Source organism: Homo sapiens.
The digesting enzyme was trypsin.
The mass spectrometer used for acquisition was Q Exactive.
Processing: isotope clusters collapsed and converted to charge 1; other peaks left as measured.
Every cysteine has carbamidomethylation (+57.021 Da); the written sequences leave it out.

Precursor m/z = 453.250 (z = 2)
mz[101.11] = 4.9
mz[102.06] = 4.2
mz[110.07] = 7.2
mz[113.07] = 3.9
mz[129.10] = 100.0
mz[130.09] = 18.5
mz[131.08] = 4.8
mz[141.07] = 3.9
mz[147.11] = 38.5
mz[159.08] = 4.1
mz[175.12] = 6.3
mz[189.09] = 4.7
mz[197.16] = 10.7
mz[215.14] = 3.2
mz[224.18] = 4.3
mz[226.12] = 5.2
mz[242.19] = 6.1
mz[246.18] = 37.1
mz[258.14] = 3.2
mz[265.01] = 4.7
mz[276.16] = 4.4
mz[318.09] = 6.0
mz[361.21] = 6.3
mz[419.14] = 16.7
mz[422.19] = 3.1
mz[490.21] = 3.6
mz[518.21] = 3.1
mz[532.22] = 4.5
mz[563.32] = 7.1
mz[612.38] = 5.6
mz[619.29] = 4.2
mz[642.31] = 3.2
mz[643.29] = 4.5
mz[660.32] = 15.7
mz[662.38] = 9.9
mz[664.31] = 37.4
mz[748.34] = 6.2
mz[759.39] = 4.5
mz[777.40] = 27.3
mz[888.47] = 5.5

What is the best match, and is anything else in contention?
KLTSDDVK - 99%

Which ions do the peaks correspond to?
101.11 (a1), 129.10 (y1-H2O), 130.09 (y1-NH3), 147.11 (y1), 189.09 (internal TS), 215.14 (internal LT), 224.18 (b2-H2O), 242.19 (b2), 246.18 (y2), 318.09 (internal SDD), 361.21 (y3), 419.14 (internal TSDD), 642.31 (b6-H2O), 643.29 (b6-NH3), 660.32 (b6), 664.31 (y6), 759.39 (b7), 777.40 (y7)

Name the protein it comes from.
Small ribosomal subunit protein uS15 (RPS13, P62277), residues 27 to 34.

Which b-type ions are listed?
b2, b6 and b7.

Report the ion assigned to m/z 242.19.
m/z 242.19 represents b2, namely the first 2 residues (KL), charge 1+.

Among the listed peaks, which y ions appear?
y1, y2, y3, y6 and y7.